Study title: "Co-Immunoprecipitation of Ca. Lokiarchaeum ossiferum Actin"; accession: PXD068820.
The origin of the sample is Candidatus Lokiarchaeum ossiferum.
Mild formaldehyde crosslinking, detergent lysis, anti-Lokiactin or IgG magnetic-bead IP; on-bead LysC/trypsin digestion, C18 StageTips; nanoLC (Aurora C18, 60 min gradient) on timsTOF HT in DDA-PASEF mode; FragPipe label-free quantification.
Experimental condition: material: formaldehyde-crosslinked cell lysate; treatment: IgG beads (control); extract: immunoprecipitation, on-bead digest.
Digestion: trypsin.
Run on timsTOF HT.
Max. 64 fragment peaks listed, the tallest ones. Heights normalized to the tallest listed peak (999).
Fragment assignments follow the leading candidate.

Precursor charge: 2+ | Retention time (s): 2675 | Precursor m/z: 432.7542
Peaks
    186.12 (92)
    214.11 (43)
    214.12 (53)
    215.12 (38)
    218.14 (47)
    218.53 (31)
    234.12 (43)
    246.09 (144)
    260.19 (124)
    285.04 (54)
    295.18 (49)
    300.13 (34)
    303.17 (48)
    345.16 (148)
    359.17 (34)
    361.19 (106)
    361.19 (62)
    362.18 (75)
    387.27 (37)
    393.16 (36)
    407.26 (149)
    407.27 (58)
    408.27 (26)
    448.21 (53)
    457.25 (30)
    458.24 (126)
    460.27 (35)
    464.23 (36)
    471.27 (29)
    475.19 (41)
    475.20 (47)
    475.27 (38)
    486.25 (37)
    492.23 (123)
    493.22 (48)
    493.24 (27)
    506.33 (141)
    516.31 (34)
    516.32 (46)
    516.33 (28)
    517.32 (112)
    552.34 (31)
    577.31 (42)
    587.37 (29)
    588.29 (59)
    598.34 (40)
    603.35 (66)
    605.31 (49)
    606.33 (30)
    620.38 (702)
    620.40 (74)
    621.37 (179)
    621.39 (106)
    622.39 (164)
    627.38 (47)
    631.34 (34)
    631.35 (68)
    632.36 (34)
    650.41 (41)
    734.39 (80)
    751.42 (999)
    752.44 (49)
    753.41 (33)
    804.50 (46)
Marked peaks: {"407.27": "y3", "506.33": "y4", "620.38": "y5", "751.42": "y6", "605.31": "b5", "603.35": "y5-NH3", "734.39": "y6-NH3", "588.29": "b5-NH3", "577.31": "a5", "186.12": "int. NV-CO", "214.12": "int. NV", "345.16": "int. MNV", "361.19": "int. NVF", "492.23": "int. MNVF"}
Proposed sequence: LMNVFLK (99%)
Calculated monoisotopic mass: 863.4939 Da; Bonds covered: 5 of 6; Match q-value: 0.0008; Protein: Complement C3 (C3, Q2UVX4); Precursor neutral mass: 863.494 Da; Residues whose order the peaks leave open: L6-K7